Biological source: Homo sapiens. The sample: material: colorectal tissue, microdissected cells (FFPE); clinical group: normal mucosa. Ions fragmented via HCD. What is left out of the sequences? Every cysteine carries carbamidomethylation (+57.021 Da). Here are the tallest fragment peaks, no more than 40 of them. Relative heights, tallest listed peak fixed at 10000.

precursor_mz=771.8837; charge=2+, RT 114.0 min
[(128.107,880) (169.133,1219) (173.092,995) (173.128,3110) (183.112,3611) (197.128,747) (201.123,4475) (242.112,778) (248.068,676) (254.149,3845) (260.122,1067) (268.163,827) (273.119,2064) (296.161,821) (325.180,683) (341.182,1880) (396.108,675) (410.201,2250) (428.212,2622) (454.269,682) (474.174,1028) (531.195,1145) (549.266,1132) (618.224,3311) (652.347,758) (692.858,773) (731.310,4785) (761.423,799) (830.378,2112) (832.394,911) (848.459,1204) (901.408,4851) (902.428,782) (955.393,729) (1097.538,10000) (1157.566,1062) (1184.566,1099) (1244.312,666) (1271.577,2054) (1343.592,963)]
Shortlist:
1. VTASSPVAVLSGHSCA (99%)
Mods: only the fixed ones
Calculated monoisotopic mass: 1541.7508 Da
Error: +1.3 ppm
Backbone bonds with an ion: 9 of 15
Protein match: IgGFc-binding protein (FCGBP, Q9Y6R7)
Position in protein: 214-229
Protein's organism: Homo sapiens
Order not shown by the fragments: V1-T2, A3-S4, P6-V7, H13-A16
Interpreted peaks:
169.133,internal PV-CO
173.092,internal TA
173.128,a2
183.112,b2-H2O
197.128,internal PV
201.123,b2
242.112,internal TAS-H2O
248.068,internal SC
254.149,b3-H2O
260.122,internal TAS
268.163,internal PVA
341.182,b4-H2O
428.212,b5-H2O
474.174,y4
531.195,y5
549.266,y11^2
618.224,y6
731.310,y7
830.378,y8
901.408,y9
1097.538,y11
1184.566,y12